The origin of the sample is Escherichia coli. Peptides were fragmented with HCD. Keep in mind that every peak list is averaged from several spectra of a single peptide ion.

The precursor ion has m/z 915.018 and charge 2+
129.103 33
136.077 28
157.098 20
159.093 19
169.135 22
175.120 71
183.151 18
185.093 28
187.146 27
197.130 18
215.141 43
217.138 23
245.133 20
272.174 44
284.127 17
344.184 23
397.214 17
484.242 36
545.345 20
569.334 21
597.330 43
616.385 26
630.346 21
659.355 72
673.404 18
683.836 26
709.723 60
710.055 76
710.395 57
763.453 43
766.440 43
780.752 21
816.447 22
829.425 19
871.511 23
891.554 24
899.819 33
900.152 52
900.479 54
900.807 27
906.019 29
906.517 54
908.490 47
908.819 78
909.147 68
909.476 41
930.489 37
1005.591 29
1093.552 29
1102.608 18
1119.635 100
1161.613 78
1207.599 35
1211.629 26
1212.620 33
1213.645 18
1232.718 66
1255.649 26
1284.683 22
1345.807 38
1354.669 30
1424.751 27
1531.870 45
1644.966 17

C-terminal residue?
Arginine [R].

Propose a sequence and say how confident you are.
1) SPIGELINNKFAGLISR, probability 0.99

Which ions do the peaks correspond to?
157.098 is a2 | 175.120 is y1 | 185.093 is b2 | 397.214 is internal PIGE | 484.242 is b5 | 545.345 is y5 | 569.334 is a6 | 597.330 is b6 | 616.385 is y6 | 673.404 is y12++ | 763.453 is y7 | 766.440 is y14++ | 871.511 is y16++ | 891.554 is y8 | 906.019 is prec-H2O++ | 906.517 is prec-NH3++ | 1005.591 is y9 | 1102.608 is y10-NH3 | 1119.635 is y10 | 1232.718 is y11 | 1345.807 is y12 | 1531.870 is y14 | 1644.966 is y15

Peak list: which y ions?
y1, y5, y6, y7, y8, y9, y10, y11, y12, y14, y15 and y16.

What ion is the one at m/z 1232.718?
You are looking at y11 at m/z 1232.718, which corresponds to the last 11 residues (INNKFAGLISR), charge 1+.

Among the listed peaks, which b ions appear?
b2, b5 and b6.